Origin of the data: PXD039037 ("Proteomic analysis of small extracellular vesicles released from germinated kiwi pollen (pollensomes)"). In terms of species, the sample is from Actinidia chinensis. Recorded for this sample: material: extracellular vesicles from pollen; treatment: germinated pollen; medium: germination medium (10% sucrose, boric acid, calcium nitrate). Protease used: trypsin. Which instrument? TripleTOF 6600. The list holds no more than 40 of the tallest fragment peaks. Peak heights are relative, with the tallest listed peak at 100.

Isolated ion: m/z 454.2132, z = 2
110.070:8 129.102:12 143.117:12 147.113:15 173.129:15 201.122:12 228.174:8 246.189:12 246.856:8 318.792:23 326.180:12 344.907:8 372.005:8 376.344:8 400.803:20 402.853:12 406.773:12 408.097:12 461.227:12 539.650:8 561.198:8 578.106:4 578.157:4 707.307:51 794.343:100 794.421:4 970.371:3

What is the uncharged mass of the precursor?
906.412 Da, which is the difference m/z − 1.00728 multiplied by 2.

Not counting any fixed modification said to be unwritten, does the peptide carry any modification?
The answer is no.

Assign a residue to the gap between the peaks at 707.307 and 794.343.
Gap: 87.036 | Match: serine (S) | Residue mass: 87.032

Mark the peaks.
y1 (147.113), y4 (461.227), y6 (707.307), y7 (794.343), b2 (201.122), y1-H2O (129.102), a2 (173.129)

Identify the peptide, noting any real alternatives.
ISDMNEAK
Match probability: 95%
Also possible: none in contention

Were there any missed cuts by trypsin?
Missed cleavages: none.

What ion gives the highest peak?
The annotation at m/z 794.343 is y7, which stands for the last 7 residues (SDMNEAK), charge 1+.

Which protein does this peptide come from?
T-complex protein 1 subunit gamma (CEY00_Acc18148, A0A2R6QGP9), residues 478 to 485 (shared; other genes: 1).